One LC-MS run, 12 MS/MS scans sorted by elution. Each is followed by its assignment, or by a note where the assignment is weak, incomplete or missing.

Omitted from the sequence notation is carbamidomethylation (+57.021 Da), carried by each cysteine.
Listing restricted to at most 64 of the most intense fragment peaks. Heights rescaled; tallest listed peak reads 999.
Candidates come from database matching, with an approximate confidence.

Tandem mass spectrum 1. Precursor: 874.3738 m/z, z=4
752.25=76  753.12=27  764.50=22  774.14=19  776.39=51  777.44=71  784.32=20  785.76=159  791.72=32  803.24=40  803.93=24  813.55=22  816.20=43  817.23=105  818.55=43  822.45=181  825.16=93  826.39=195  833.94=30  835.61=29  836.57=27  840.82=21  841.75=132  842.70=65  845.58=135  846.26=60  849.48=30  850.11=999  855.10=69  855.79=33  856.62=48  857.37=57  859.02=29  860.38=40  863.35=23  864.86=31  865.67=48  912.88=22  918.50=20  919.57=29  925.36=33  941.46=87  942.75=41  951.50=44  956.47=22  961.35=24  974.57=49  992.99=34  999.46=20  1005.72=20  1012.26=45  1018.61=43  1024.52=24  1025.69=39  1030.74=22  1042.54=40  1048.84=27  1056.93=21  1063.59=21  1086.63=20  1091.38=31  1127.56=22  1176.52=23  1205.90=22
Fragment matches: none made
Proposed peptide: none found

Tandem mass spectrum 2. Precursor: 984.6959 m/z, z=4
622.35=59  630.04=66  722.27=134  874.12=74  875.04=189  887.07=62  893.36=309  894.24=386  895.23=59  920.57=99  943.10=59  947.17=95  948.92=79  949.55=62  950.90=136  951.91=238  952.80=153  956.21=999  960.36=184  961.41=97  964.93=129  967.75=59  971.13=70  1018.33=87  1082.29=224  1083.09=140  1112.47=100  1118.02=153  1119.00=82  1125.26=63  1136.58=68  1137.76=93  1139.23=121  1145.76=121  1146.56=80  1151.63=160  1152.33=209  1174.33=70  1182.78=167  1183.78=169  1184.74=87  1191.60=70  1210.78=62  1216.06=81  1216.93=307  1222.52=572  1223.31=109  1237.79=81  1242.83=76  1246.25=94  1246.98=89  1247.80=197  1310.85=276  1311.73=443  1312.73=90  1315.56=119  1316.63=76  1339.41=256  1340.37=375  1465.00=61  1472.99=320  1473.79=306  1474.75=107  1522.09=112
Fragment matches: none made
Proposed peptide: no reliable match

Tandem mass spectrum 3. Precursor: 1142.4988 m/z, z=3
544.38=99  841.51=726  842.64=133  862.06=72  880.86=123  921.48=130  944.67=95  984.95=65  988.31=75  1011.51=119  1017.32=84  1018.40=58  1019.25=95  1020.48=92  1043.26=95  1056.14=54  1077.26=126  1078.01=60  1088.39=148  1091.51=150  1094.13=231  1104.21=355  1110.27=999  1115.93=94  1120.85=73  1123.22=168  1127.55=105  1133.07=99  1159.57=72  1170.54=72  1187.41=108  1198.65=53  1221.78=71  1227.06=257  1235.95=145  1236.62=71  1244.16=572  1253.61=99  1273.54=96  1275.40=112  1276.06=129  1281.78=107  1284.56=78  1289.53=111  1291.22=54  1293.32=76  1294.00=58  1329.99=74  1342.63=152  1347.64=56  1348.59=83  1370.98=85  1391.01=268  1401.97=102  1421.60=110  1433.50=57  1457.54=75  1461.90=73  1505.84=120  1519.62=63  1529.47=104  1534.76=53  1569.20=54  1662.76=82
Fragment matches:
544.38: y5
841.51: y8 +PAE
1011.51: y10 +GL
1347.64: y24++
1391.01: y25++ +S
988.31: b9
1289.53: b11 +WD
1043.26: b18++
1505.84: b27++
862.06: y17-H2O++
1170.54: y22-H3PO4++
880.86: b16-H3PO4++
944.67: b17-H3PO4++
1187.41: b22-H3PO4++
1244.16: b23-H3PO4++
1110.27: precursor-H3PO4+++
Proposed peptide: VSEEAESQQWDTS(ph)KGDQVSQN(deam)GLPAEQGSPR (prob. 40%); alternatively VSEEAESQQWDTS(ph)KGDQ(deam)VSQNGLPAEQGSPR (prob. 30%); alternatively VSEEAESQQ(deam)WDTS(ph)KGDQVSQNGLPAEQGSPR (prob. 5%); alternatively VSEEAESQ(deam)QWDTS(ph)KGDQVSQNGLPAEQGSPR (prob. 5%); alternatively none of these (prob. 20%)

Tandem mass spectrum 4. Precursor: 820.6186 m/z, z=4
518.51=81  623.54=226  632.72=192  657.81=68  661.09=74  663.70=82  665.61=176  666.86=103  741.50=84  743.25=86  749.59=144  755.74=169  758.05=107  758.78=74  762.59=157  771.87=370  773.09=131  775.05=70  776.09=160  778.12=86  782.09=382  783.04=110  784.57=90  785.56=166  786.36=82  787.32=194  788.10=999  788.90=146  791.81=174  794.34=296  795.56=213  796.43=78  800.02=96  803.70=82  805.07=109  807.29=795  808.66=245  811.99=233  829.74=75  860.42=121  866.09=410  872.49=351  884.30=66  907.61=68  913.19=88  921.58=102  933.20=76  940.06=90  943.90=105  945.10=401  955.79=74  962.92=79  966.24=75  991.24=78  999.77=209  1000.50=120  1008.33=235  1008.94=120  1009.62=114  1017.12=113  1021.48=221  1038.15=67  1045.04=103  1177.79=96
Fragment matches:
794.34: y8
907.61: y9 +L
775.05: y16++
872.49: b23+++
945.10: b25+++ +FA
758.78: b21-H3PO4+++
Proposed peptide: HRSNSFS(ph)DEREFSAPSTPTGTLEFAGGDAK with an M+1 precursor (prob. 15%); alternatively HRSNSFSDEREFS(ph)APSTPTGTLEFAGGDAK with an M+1 precursor (prob. 15%); alternatively HRSNS(ph)FSDEREFSAPSTPTGTLEFAGGDAK with an M+1 precursor (prob. 15%); alternatively HRS(ph)NSFSDEREFSAPSTPTGTLEFAGGDAK with an M+1 precursor (prob. 15%); alternatively none of these (prob. 40%)
The doubt is over which residue is modified.

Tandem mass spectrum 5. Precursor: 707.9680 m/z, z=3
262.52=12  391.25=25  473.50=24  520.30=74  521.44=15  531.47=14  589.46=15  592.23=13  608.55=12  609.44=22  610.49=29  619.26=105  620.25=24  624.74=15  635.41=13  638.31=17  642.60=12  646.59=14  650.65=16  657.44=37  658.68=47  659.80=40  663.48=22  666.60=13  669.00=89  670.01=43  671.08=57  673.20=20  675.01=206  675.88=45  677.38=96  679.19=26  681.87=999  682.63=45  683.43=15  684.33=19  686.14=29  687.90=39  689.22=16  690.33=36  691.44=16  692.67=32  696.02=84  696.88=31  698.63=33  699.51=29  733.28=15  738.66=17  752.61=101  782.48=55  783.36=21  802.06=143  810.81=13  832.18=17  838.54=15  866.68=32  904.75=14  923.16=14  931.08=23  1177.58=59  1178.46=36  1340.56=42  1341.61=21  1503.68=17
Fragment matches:
391.25: y3 +ESR
520.30: y4 +E
619.26: y5 +V
782.48: y6 +Y
473.50: y7++ +Y
1177.58: b10
1340.56: b11 +Y
671.08: b11++
1503.68: b12 +Y
752.61: b12++
802.06: b13++ +V
866.68: b14++ +E
931.08: b15++ +E
521.44: y4 isotope
620.25: y5 isotope
783.36: y6 isotope
1178.46: b10 isotope
1341.61: b11 isotope
Proposed peptide: PPIELS(ph)SDEEYYVEESR (prob. 50%); alternatively PPIELSS(ph)DEEYYVEESR (prob. 40%); alternatively none of these (prob. 10%)
The doubt is over which residue is modified.

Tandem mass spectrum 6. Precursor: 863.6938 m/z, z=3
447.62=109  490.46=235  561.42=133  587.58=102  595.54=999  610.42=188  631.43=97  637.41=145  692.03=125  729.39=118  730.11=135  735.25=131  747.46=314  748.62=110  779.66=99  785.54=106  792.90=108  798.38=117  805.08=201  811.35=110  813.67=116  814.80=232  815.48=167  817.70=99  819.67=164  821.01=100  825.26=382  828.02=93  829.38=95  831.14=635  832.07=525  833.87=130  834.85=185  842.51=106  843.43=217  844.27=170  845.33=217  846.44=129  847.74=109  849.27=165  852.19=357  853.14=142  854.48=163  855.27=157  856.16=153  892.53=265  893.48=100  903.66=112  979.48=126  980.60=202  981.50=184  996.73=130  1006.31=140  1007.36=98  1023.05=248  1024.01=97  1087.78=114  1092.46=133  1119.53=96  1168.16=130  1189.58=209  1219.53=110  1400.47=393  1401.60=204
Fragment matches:
561.42: y5
892.53: y8 +PM(ox)S
979.48: y9 +S
490.46: y9++
1092.46: y10 +L
1189.58: y11 +P
595.54: y11++
730.11: y14++ +PTA
1400.47: b12
849.27: b15++ +PLS
893.48: y8 isotope
1401.60: b12 isotope
Proposed peptide: YAY(ph)FN(deam)GCSSPTAPLSPM(ox)SPPGYK (prob. 55%); alternatively none of these (prob. 45%)

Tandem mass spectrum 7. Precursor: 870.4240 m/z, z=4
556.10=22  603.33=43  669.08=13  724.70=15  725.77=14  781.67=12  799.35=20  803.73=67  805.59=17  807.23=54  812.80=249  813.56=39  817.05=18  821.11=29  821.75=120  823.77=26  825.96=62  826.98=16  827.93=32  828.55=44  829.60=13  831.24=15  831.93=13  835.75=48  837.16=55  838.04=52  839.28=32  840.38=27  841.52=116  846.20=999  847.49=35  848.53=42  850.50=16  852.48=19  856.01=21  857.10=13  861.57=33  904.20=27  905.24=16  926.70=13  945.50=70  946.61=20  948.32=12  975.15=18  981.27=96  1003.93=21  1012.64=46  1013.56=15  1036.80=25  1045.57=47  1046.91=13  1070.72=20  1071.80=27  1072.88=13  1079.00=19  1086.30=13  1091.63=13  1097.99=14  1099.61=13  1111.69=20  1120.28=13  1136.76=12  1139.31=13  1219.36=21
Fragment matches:
981.27: y26+++
945.50: b9-H2O
856.01: b16-H3PO4++
841.52: b23-H2O+++
846.20: precursor-H3PO4++++
946.61: b9-H2O isotope
Proposed peptide: VAS(ph)LSPARTPPAS(ph)LYHGYLPEN(deam)GVLRPEPTK (prob. 40%); alternatively none of these (prob. 60%)

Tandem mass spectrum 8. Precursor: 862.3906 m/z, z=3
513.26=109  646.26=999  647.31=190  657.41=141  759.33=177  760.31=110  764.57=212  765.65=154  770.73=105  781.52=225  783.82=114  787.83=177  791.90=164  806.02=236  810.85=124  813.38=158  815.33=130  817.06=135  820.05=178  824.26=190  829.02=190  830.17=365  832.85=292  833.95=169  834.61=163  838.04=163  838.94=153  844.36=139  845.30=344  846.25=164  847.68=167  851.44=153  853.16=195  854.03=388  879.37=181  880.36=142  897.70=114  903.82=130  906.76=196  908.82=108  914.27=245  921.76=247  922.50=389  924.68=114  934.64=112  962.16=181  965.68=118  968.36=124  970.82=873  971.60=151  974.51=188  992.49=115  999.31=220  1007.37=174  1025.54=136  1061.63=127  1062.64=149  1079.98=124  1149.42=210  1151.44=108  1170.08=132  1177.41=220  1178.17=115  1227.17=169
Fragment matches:
646.26: y6
759.33: y7 +L
922.50: y8 +Y
854.03: y15++
879.37: b7
1007.37: b8 +K
914.27: b15++
970.82: b16++ +L
781.52: b7-H3PO4
921.76: b16-H3PO4++
830.17: precursor-H3PO4+++
647.31: y6 isotope
760.31: y7 isotope
Proposed peptide: S(ph)LLEQEVKPSTELEYLGPDEND (prob. 75%); alternatively none of these (prob. 25%)

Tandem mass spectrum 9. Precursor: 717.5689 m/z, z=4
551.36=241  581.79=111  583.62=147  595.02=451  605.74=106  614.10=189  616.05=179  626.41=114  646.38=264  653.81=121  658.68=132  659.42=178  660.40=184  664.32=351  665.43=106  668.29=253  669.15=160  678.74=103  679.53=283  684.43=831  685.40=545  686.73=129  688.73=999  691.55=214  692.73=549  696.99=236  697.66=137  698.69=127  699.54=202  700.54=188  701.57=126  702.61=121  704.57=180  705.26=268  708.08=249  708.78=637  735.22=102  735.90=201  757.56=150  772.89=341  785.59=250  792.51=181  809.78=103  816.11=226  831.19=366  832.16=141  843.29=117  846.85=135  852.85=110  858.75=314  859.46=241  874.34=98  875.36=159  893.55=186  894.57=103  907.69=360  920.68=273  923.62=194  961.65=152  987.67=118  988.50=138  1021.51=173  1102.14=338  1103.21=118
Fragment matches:
551.36: y4
664.32: y5 +I
792.51: y6 +Q
893.55: y7 +T
1021.51: y8 +Q
595.02: b10++
668.29: b11++ +F
785.59: b13++ +SM(ox)
923.62: b15++ +FE
987.67: b16++ +Q
1102.14: b18++ +TQ
772.89: b19+++ +I
858.75: b14++ or b21+++
692.73: precursor-H3PO4++++
665.43: y5 isotope
894.57: y7 isotope
Proposed peptide: KRIEGGS(ph)S(ph)NVFSM(ox)FEQTQIQEFK with an M+1 precursor (prob. 65%); alternatively KRIEGGSS(ph)NVFS(ph)M(ox)FEQTQIQEFK with an M+1 precursor (prob. 10%); alternatively KRIEGGS(ph)SNVFS(ph)M(ox)FEQTQIQEFK with an M+1 precursor (prob. 10%)
The doubt is over which residue is modified.

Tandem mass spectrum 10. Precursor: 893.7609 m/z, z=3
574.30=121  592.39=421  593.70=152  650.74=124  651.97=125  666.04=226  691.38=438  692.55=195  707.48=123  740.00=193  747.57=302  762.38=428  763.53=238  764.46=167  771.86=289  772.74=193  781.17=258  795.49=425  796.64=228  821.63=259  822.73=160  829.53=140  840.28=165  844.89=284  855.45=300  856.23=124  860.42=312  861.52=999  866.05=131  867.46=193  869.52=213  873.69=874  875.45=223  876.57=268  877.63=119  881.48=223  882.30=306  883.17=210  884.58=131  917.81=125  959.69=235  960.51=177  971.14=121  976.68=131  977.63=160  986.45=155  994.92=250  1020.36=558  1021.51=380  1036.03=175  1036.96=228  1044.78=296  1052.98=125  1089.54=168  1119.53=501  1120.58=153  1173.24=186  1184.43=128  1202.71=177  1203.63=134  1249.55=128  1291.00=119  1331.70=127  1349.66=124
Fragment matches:
592.39: y4
691.38: y5 +V
762.38: y6 +A
1020.36: y8 +EE
1119.53: y9 +V
1349.66: y11 +TE
860.42: b7
1089.54: b9 +TQ
1202.71: b10 +L
666.04: b11++ +Q
781.17: b13++ +TE
959.69: b16++ +VEE
994.92: b17++ +A
1044.78: b18++ +V
1173.24: b20++ +QE
574.30: y4-H2O
707.48: b12-H2O++
821.63: b14-H2O++
692.55: y5 isotope
763.53: y6 isotope
1021.51: y8 isotope
1120.58: y9 isotope
1203.63: b10 isotope
Proposed peptide: (fo)-KKMESDLTQLQTEVEEAVQECR (prob. 65%); alternatively none of these (prob. 35%)

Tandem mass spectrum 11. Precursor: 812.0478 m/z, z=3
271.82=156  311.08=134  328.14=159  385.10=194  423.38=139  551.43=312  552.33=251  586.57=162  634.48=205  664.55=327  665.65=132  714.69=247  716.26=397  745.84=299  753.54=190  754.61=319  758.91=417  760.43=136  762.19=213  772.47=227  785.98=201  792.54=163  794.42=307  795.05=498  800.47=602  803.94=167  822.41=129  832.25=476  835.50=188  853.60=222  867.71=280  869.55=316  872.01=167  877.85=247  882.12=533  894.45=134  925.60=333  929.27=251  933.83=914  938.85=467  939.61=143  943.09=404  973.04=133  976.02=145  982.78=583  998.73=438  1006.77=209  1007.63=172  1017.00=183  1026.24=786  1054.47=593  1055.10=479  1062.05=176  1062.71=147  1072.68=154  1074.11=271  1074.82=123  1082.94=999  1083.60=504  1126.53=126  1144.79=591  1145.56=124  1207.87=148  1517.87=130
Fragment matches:
423.38: y3 +EFK
551.43: y4 +Q
664.55: y5 +I
792.54: y6 +Q
832.25: y13++
938.85: y15++ +NV
1054.47: y18++ +GSS
1082.94: y19++ +G
328.14: b3 +(fo)-IEG
385.10: b4 +G
772.47: b8
1006.77: b18++
1144.79: b20++ +EF
973.04: y16-H2O++
1062.05: b19-H2O++
665.65: y5 isotope
Proposed peptide: (fo)-IEGGSSNVFSMFEQTQIQEFK (prob. 90%)

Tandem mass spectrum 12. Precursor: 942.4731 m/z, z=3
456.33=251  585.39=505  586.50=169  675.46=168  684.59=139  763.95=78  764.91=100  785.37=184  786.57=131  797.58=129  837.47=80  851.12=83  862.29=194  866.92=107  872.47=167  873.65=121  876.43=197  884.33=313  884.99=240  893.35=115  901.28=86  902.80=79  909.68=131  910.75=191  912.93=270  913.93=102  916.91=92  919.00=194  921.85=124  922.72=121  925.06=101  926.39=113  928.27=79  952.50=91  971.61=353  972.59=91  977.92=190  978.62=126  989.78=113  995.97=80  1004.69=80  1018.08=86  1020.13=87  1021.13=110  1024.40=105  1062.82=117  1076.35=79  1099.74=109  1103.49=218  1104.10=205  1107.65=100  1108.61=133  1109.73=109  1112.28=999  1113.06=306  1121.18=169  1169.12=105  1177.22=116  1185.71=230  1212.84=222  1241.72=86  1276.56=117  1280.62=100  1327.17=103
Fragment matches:
456.33: y4
585.39: y5 +E
684.59: y6 +V
785.37: y7 +T
872.47: y8 +S
971.61: y9 +V
837.47: y15++
1076.35: y19++
1276.56: y23++
675.46: b6
952.50: b8 +NY
763.95: b13++
928.27: b16++ +QSI
1021.13: b18++ +VS
1121.18: b20++ +TV
1185.71: b21++ +E
586.50: y5 isotope
873.65: y8 isotope
972.59: y9 isotope
Proposed peptide: (fo)-VFQSNANYAENFIQSIVSTVEPALR (prob. 35%); alternatively none of these (prob. 65%)

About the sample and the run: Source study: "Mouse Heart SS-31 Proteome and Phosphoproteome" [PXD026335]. Source organism: Mus musculus. Peptides were produced with trypsin as the protease. The fragmentation method was CID. The fragment scans are low resolution (about ±0.5 m/z).